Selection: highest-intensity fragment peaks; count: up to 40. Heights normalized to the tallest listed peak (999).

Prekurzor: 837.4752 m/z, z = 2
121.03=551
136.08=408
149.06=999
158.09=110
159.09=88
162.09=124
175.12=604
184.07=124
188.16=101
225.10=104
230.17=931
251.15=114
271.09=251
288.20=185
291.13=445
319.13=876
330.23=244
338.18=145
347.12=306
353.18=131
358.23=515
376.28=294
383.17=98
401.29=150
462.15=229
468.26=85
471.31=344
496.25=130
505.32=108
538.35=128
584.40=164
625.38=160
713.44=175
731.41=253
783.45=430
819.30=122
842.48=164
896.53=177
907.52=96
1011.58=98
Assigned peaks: 376.28 [y1+ +K[TMT6plex]] | 505.32 [y2+ +E] | 731.41 [y4+ +PE] | 358.23 [b1+ +[TMT6plex]-Q] | 471.31 [b2+ +L] | 584.40 [b3+ +L] | 713.44 [b4+ +E] | 842.48 [b5+ +E] | 330.23 [a1+] | 230.17 [cleaved tag]
Candidates, best first:
1. [TMT6plex]-QLLEETPEEK[TMT6plex] (prob. 0.99)
PTMs: a TMT 6/10/11-plex tag on the N-terminus and a TMT 6/10/11-plex tag on K10
Calculated monoisotopic mass: 1672.9289 Da
Matched intensity: 30%
Bonds covered: 8 of 9
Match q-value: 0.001
Source protein: Platelet-activating factor acetylhydrolase IB subunit alpha2 (Pafah1b2, Q61206)
Organism: Mus musculus
Cleavage: one end was not made by the enzyme
Order not shown by the fragments: P7-E8

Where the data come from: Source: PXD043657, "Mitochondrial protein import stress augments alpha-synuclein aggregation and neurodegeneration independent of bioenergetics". Sampled organism(s): Mus musculus. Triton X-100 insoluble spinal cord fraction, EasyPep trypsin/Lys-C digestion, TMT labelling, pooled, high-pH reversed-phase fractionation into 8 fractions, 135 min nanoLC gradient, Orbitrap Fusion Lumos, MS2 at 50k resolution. Experimental condition: material: spinal cord, Triton X-100 insoluble fraction; extract: 0.5% Triton X-100 insoluble fraction. The digestion used trypsin. Which instrument? Orbitrap Fusion Lumos.